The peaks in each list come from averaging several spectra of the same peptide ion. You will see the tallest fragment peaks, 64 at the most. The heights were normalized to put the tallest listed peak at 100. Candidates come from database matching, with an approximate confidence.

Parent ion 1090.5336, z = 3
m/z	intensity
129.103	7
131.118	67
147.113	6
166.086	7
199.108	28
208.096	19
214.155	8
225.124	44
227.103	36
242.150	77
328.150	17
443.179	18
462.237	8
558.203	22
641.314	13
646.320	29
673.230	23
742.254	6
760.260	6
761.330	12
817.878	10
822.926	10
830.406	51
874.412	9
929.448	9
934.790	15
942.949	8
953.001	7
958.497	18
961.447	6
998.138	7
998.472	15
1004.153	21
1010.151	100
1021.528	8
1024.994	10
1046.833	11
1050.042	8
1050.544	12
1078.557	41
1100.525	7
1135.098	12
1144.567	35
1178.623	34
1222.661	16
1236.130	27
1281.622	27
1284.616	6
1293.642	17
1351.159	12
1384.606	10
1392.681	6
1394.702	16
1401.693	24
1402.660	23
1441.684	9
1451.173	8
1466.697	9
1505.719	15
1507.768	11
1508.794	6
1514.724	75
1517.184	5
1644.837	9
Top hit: IQPETDDDSIGGHFLHLLHGEKPSPSWEK
Reliability: 99%
Modified residues: none
Elemental formula: C146H217N39O47
Theoretical neutral mass: 3268.5789 Da
Intensity explained: 75%
Bonds covered: 21 of 28
Marked peaks:
129.103	7	y1-H2O
131.118	67	?
147.113	6	y1
166.086	7	?
199.108	28	int. PE-CO
208.096	19	?
214.155	8	a2
225.124	44	b2-NH3
227.103	36	int. PE
242.150	77	b2
328.150	17	int. PET
443.179	18	int. PETD
462.237	8	y3
558.203	22	int. PETDD
641.314	13	y11²⁺
646.320	29	y5
673.230	23	int. PETDDD
742.254	6	?
760.260	6	?
761.330	12	?
817.878	10	?
822.926	10	y14²⁺
830.406	51	y7
874.412	9	?
929.448	9	b17-H2O²⁺
934.790	15	?
942.949	8	?
953.001	7	y16²⁺
958.497	18	y8
961.447	6	?
998.138	7	?
998.472	15	?
1004.153	21	?
1010.151	100	y27³⁺
1021.528	8	y17²⁺
1024.994	10	?
1046.833	11	?
1050.042	8	y18²⁺
1050.544	12	y18²⁺ iso1
1078.557	41	y19²⁺
1100.525	7	?
1135.098	12	y20²⁺
1144.567	35	y10
1178.623	34	y21²⁺
1222.661	16	?
1236.130	27	y22²⁺
1281.622	27	y11
1284.616	6	y23-H2O²⁺
1293.642	17	y23²⁺
1351.159	12	y24²⁺
1384.606	10	?
1392.681	6	y25-H2O²⁺
1394.702	16	y12
1401.693	24	y25²⁺
1402.660	23	?
1441.684	9	?
1451.173	8	?
1466.697	9	?
1505.719	15	y27-H2O²⁺
1507.768	11	y13
1508.794	6	y13 iso1
1514.724	75	y27²⁺
1517.184	5	?
1644.837	9	y14

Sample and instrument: The origin of the sample is Escherichia coli. Frag. method: HCD.